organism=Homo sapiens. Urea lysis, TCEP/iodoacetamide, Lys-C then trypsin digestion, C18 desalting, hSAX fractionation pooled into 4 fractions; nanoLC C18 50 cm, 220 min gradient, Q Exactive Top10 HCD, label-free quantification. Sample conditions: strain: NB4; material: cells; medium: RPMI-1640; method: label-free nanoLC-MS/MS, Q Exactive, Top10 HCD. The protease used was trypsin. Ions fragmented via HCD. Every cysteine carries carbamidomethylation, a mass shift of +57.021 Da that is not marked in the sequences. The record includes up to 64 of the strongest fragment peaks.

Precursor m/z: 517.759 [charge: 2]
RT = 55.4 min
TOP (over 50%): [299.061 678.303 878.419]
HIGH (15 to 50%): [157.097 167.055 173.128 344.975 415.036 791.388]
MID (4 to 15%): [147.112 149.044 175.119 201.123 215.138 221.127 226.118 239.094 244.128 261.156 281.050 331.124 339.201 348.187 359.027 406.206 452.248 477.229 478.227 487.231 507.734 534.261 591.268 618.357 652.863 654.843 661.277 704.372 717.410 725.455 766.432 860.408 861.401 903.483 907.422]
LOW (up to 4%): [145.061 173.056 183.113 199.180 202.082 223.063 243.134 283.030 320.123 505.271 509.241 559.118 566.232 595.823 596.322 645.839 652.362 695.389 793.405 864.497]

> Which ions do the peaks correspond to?
147.112 (y1); 261.156 (y2); 348.187 (y3); 477.229 (y4); 591.268 (y5); 678.303 (y6); 791.388 (y7); 878.419 (y8); 157.097 (b1); 244.128 (b2); 661.277 (y6-NH3); 860.408 (y8-H2O); 226.118 (b2-H2O); 339.201 (b3-H2O); 509.241 (prec-NH3++); 331.124 (internal SNE)

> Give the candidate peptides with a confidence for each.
{"(carb)-ISLSNESNK": 0.99}